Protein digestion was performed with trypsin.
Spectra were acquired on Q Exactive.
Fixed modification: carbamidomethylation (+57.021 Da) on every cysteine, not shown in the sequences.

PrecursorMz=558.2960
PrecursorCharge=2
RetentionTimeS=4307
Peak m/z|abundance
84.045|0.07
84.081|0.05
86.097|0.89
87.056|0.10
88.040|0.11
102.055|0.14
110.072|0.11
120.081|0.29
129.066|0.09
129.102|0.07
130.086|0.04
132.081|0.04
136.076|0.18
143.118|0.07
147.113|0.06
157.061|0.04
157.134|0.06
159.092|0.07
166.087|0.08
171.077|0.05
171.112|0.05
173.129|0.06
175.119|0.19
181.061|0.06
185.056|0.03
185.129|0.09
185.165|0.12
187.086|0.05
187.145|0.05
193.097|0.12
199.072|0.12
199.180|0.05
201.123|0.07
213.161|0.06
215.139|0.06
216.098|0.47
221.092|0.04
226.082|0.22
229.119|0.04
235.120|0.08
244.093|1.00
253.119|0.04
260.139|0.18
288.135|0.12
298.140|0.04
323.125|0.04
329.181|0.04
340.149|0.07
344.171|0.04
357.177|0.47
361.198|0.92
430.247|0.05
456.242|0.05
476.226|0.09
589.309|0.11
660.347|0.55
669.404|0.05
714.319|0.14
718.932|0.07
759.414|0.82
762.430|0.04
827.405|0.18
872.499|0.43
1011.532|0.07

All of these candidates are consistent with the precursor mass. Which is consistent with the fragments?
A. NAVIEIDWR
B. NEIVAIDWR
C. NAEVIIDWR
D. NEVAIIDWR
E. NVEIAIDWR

The answer is B, NEIVAIDWR. The number of matched b and y ions is 4 for A, 10 for B, 4 for C, 6 for D and 6 for E.

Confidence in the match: 0.99
What each peak is: b2 at 244.09, y2 at 361.20, imm. L/I at 86.10, y6 at 759.41, y5 at 660.35, b3 at 357.18, a2 at 216.10, y7 at 872.50, b2-H2O at 226.08, y1 at 175.12, imm. E at 102.06, int. IV-CO at 185.17, imm. D at 88.04, y4 at 589.31, a1 at 87.06, y3 at 476.23, int. AI at 185.13, int. VA-CO at 143.12, b3-NH3 at 340.15, int. ID-CO at 201.12, imm. W at 159.09, imm. E-H2O at 84.05, int. IV at 213.16, int. AI-CO at 157.13, int. VA at 171.11, b4 at 456.24, a3 at 329.18, y2-NH3 at 344.17, int. ID at 229.12